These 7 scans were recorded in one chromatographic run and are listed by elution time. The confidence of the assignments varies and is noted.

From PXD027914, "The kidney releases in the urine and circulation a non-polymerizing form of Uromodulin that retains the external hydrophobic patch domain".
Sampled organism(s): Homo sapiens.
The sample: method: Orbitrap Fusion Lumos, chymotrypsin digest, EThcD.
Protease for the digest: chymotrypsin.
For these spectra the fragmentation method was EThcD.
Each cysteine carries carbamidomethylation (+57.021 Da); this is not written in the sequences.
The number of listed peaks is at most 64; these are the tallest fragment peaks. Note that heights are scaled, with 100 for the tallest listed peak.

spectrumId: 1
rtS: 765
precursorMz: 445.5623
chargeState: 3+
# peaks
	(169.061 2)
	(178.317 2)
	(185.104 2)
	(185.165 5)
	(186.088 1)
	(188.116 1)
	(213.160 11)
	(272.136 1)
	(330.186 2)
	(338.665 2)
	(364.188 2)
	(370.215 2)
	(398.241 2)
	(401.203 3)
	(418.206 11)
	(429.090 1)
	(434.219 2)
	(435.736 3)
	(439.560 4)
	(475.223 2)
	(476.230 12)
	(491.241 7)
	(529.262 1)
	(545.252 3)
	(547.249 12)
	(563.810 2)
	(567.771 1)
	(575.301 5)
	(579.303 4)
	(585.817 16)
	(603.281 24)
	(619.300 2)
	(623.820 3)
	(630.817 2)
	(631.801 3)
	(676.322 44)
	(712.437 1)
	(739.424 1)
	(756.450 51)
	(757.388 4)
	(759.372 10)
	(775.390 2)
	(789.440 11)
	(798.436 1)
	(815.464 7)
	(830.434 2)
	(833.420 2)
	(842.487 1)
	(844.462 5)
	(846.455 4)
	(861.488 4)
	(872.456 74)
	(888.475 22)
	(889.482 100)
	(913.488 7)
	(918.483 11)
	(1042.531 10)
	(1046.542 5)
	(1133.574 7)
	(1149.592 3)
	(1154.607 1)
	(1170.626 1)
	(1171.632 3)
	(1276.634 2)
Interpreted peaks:
c10 2+	585.82
c5	547.25
z7	918.48
z6	789.44
c4	418.21
c9	1042.53
z9	1133.57
c8	913.49
y9 2+	575.30
z8	1046.54
parent-H2O 3+	439.56
c7	757.39
z4	579.30
y9	1149.59
b2-NH3	169.06
b2	186.09
c10	1170.63
Best match: QGSQELPREKY
ID confidence: 99%
Competing matches: -
Formula: C57H91N17O20 | Precursor error: +1.8 ppm | Share of listed intensity explained: 21% | Bonds covered: 8 of 10 | Neutral mass: 1333.665 Da | Residues whose order the peaks leave open: Q1-G2, L6-P7

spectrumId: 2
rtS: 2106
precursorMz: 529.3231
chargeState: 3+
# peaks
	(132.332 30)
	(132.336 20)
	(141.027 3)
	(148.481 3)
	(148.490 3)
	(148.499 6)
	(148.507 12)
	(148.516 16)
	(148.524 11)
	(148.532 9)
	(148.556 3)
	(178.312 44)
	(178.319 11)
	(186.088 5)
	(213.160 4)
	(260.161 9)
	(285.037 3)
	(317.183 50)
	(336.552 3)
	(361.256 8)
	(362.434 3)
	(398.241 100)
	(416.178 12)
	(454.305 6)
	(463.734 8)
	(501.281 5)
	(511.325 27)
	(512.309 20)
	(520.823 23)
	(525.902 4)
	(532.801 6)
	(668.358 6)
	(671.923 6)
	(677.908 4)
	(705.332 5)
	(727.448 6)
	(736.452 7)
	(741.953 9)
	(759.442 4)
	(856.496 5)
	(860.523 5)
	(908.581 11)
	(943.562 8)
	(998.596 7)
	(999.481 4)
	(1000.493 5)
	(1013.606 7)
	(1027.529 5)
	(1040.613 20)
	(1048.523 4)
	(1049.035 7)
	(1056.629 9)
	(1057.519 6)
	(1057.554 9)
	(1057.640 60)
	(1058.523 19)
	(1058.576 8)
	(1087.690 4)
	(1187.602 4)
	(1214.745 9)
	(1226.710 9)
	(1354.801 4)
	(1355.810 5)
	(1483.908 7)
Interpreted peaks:
z10	1226.71
z12 2+	741.95
c10	1214.75
c3	361.26
c12 2+	736.45
z12+H	1483.91
c11 2+	671.92
z6	727.45
c7	860.52
z4	501.28
z7	856.50
z11+H	1355.81
z11	1354.80
z11 2+	677.91
Best match: SKKELKELIQKEL
ID confidence: 90%
Competing matches: -
Formula: C71H128N18O22 | Precursor error: +1.5 ppm | Share of listed intensity explained: 12% | Bonds covered: 9 of 12 | From protein: Protein S100-A6 (S100A6, P06703) | Neutral mass: 1584.947 Da | Residues whose order the peaks leave open: E4-K6

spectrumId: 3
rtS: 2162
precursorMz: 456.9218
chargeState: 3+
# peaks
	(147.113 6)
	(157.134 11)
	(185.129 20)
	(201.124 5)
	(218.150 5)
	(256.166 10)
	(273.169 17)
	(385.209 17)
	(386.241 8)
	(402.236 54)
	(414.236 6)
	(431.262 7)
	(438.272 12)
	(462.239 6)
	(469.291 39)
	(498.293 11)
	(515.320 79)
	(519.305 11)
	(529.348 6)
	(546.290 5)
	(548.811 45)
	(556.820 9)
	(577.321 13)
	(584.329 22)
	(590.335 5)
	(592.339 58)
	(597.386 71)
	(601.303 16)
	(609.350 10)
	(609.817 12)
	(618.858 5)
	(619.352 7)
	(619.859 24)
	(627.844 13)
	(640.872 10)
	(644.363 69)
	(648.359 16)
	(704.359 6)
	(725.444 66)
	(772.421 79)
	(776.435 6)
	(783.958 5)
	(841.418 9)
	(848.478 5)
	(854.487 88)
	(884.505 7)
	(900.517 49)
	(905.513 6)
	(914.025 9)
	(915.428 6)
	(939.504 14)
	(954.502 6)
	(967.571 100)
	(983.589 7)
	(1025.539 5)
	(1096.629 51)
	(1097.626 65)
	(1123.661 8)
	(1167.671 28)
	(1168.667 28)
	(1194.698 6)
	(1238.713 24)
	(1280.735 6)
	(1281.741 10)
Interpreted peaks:
z9	939.50
c12 2+	627.84
c11 2+	577.32
c8	841.42
a4	386.24
c4	431.26
z5	529.35
b4	414.24
c7	704.36
c9	954.50
c5	546.29
c10	1025.54
Best match: VSNIDGTHIAKTL
ID confidence: 90%
Competing matches: -
Formula: C59H101N17O20 | Precursor error: +2.0 ppm | Share of listed intensity explained: 7% | Bonds covered: 8 of 12 | From protein: Glucose-6-phosphate isomerase (GPI, P06744) | Neutral mass: 1367.744 Da | Residues whose order the peaks leave open: V1-I4, G6-T7

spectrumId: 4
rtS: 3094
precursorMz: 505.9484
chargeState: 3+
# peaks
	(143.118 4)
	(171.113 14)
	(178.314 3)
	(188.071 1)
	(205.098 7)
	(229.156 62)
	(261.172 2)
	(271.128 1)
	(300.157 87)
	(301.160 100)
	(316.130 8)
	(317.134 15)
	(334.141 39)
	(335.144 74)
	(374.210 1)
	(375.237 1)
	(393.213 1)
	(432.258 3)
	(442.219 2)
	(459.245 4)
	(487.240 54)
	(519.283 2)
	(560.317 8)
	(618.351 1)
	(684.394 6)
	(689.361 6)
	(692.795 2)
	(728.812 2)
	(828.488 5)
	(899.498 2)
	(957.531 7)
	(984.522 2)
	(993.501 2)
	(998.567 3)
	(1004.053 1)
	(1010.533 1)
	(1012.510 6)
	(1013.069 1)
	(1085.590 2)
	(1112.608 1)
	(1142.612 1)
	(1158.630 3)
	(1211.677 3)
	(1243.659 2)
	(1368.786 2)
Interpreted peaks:
c5	560.32
z8	957.53
c12 2+	684.39
c6	689.36
z7	828.49
c11	1211.68
c9	998.57
y10	1158.63
c4	432.26
z9	1085.59
z11	1243.66
z4	519.28
c8	899.50
c10	1112.61
z5	618.35
z10	1142.61
b7 2+	393.21
c3	375.24
Best match: QKTGQEIPVNVRF
ID confidence: 90%
Competing matches: -
Formula: C67H110N20O20 | Precursor error: +1.9 ppm | Share of listed intensity explained: 11% | Bonds covered: 11 of 12 | From protein: Cytosolic non-specific dipeptidase (CNDP2, Q96KP4) | Neutral mass: 1514.823 Da | Residues whose order the peaks leave open: Q1-K2

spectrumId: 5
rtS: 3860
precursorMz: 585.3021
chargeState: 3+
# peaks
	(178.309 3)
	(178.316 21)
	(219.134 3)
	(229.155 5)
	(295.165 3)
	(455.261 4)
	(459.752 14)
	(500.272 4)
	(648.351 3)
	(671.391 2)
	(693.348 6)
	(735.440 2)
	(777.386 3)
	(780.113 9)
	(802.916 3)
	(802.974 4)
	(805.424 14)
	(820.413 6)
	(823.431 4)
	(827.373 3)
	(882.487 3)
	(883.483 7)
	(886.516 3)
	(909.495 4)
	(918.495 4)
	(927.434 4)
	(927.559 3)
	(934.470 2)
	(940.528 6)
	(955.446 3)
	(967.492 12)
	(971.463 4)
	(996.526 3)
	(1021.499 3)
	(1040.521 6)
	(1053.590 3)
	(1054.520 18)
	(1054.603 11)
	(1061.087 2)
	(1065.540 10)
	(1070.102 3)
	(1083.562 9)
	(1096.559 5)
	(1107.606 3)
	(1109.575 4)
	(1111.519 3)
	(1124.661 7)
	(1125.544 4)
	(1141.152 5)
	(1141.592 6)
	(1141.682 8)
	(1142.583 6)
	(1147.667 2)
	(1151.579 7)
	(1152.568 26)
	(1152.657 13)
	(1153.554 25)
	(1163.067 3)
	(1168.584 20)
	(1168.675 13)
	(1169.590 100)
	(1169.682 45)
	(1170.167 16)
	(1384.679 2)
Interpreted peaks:
y10	1169.59
y10-NH3	1152.57
y10-H2O	1151.58
c15 2+	820.41
c10	1125.54
z7	777.39
Best match: SVMPGLKM[+15.9949]TM[+15.9949]DKTGLL
ID confidence: 50%
Competing matches: anything else - 50%
Neutral mass: 1752.884 Da

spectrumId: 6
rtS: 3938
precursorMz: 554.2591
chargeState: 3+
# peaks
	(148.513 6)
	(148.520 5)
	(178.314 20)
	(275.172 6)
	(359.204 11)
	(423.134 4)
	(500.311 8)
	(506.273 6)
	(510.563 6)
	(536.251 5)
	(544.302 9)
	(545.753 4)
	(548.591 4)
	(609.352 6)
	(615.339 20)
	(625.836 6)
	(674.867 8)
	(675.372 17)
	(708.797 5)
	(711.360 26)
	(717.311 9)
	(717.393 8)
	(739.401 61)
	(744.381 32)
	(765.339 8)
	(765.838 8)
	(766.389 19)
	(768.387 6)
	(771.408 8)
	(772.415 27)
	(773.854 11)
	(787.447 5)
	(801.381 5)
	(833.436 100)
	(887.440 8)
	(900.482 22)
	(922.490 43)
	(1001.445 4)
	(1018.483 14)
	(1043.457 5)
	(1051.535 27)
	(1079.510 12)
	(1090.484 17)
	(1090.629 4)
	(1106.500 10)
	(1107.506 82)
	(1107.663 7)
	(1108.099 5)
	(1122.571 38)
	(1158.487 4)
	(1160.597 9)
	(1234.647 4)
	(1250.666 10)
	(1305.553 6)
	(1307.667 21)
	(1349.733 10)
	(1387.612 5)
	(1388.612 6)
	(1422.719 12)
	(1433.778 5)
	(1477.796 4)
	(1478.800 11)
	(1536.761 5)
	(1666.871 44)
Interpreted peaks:
c13 2+	773.85
c12 2+	717.31
b13 2+ 13C	765.84
b13 2+	765.34
c11	1305.55
z12+H	1388.61
c2	275.17
b12 2+	708.80
c9	1043.46
z12	1387.61
c10	1158.49
Best match: KEHAVEGDCDFQLL
ID confidence: 90%
Competing matches: -
Formula: C71H109N19O25S | Precursor error: -0.5 ppm | Share of listed intensity explained: 8% | Bonds covered: 6 of 13 | From protein: Alpha-2-HS-glycoprotein (AHSG, P02765) | Neutral mass: 1659.755 Da | Residues whose order the peaks leave open: K1-E2, H3-C9

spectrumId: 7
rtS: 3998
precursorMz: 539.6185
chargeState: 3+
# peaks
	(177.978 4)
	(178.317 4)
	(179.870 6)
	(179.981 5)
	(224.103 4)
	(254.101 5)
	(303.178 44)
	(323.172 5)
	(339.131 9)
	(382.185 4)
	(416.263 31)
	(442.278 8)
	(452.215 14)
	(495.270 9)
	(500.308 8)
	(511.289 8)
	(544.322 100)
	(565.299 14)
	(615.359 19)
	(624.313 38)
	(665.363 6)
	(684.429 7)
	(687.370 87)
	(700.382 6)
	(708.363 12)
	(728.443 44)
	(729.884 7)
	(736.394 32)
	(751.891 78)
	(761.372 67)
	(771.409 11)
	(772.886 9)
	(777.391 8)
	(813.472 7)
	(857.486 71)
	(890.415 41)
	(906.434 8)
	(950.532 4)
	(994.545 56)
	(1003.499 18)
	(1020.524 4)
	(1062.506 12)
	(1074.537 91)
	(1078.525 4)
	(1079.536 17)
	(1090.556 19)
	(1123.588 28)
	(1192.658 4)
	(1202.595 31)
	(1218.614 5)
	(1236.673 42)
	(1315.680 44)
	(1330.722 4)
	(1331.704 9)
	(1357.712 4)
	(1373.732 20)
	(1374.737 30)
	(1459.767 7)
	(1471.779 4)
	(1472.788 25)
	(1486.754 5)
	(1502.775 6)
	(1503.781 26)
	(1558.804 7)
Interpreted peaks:
c4	544.32
z9	1074.54
c11 2+	687.37
c12 2+	751.89
c7	857.49
z6	761.37
c8	994.55
c6	728.44
z11	1315.68
c2	303.18
c10	1236.67
z7	890.42
z5	624.31
z12 2+	736.39
z10	1202.60
c3	416.26
c11 13C	1374.74
c9	1123.59
z12+H	1472.79
c11	1373.73
c5	615.36
y9	1090.56
z8	1003.50
z4	495.27
y11	1331.70
y6	777.39
y4	511.29
y7	906.43
c12	1502.78
y10	1218.61
z3	382.19
z12	1471.78
Best match: ERLQAIEHELHEL
ID confidence: 99%
Competing matches: -
Formula: C70H113N21O23 | Precursor error: +1.1 ppm | Share of listed intensity explained: 82% | Bonds covered: 12 of 12 | From protein: Glutaminyl-peptide cyclotransferase (QPCT, Q16769) | Neutral mass: 1615.834 Da | Residues whose order the peaks leave open: none